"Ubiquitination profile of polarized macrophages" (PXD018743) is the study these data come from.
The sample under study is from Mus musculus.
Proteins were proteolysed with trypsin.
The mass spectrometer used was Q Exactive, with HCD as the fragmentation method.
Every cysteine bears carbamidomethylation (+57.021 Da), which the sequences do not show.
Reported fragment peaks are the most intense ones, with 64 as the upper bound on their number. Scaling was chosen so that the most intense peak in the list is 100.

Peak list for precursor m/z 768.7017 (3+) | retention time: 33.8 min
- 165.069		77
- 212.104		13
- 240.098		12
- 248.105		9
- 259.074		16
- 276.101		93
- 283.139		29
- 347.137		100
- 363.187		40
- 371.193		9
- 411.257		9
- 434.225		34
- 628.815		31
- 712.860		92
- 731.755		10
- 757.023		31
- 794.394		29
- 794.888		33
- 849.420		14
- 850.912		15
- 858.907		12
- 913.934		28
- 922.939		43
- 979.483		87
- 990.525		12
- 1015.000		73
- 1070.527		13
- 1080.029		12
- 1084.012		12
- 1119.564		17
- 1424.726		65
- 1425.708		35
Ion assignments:
  363.19 y(3) +SEK
  434.23 y(4) +A
  990.53 y(8)
  1119.56 y(9) +E
  628.82 y(10)++ +H
  1424.73 y(12) +PA
  712.86 y(12)++
  794.39 y(13)++ +Y
  922.94 y(15)++ +EQ
  979.48 y(16)++ +L
  1015.00 y(17)++ +A
  276.10 b(2) +M[Oxidation]Q
  347.14 b(3) +A
  849.42 y(14)-H2O++
  913.93 y(15)-H2O++
  1070.53 y(18)-NH3++
  212.10 b(2)-CH4SO
  259.07 b(2)-NH3
  283.14 b(3)-CH4SO
  248.11 a(2)
  371.19 internal LEQ
Rank 1: M[Oxidation]QALEQYPAHENSK[GG]LASEK 0.99
Modifications: oxidation on M1 and a diglycine remnant of ubiquitin on K14 | Calculated monoisotopic mass: 2303.0852 Da | Mass error: -0.8 ppm | Bond coverage: 10 of 18 | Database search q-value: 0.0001 | Protein: mRNA cap guanine-N(7) methyltransferase (Rnmt, Q9D0L8) | Protein positions: 404-422 | Organism: Mus musculus | Stretches of unproven order: M1-Q2, E5-Q6, P8-A9, N12-L15, S17-K19